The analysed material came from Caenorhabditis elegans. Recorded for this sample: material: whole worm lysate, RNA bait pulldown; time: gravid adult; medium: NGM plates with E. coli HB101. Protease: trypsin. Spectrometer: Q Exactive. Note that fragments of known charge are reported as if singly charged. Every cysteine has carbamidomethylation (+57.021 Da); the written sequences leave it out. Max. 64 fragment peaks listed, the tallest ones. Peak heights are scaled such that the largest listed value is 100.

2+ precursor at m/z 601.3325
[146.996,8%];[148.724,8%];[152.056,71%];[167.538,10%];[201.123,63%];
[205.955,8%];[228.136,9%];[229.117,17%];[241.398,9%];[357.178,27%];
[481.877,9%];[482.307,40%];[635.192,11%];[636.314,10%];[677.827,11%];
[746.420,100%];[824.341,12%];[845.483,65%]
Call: DLQVTYPLPR
Estimated probability: 90%
Modifications: none | Elemental formula: C55H88N14O16 | Theoretical neutral mass: 1200.6503 Da | Backbone bonds with an ion: 4 of 9 | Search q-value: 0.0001
Labelled peaks: 201.123 is a2 | 229.117 is b2 | 357.178 is b3 | 482.307 is y4 | 746.420 is y6 | 845.483 is y7